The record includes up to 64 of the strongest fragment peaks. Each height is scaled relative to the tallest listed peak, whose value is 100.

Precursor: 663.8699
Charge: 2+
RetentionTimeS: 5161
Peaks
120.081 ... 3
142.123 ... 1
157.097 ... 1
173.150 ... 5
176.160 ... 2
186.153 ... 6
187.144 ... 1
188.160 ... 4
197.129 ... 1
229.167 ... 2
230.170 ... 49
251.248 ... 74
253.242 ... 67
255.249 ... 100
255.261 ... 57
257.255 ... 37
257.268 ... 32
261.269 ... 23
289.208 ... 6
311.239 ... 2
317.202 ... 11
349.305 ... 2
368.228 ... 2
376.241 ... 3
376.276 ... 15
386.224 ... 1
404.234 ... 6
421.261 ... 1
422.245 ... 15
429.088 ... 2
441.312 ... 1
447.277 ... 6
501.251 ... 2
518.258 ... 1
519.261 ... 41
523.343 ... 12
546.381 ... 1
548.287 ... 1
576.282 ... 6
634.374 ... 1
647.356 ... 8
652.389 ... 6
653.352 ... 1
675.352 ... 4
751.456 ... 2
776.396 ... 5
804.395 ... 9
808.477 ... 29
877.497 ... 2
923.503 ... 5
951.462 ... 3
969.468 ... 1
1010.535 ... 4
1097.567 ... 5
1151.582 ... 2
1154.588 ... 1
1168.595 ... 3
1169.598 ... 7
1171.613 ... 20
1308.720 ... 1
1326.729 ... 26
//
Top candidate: [TMT6plex]-SSN[Deamidated]GVEFK[TMT6plex], 99%
Modified residues: a TMT 6/10/11-plex tag on the N-terminus, deamidation on N3 and a TMT 6/10/11-plex tag on K8
Chemical formula: C53[13C]8H97N11[15N]2O19
Source protein: Non-selective voltage-gated ion channel VDAC2 (A0A3Q2G6M1)
Residues: 35-42
Taxon: Cyprinodon variegatus
Order not shown by the fragments: none
Explained peaks:
y1 376.276
y2 523.343
y3 652.389
y4 751.456
y5 808.477
y6 923.503
y7 1010.535
b1 317.202
b2 404.234
b3 519.261
b4 576.282
b5 675.352
b6 804.395
b7 951.462
y3-H2O 634.374
b2-H2O 386.224
b3-H2O 501.251
a1 289.208
a2 376.241
a4 548.287
a5 647.356
a6 776.396
precursor 1326.729
immonium F 120.081
whole tag 230.170

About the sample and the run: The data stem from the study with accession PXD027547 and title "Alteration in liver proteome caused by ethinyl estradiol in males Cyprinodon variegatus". Material from Cyprinodon variegatus was analysed. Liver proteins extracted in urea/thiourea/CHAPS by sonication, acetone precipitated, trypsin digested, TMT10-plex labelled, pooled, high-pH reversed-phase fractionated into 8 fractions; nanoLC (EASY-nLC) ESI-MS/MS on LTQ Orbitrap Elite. The sample: run type: fraction series; material: liver; sex: male; TMT mix: 5 ethinyl estradiol 100 ng/L pools and 5 solvent control (DMSO) pools; time: 7 days exposure. Cleaved with trypsin. Measurements were performed with LTQ Orbitrap Elite as the instrument.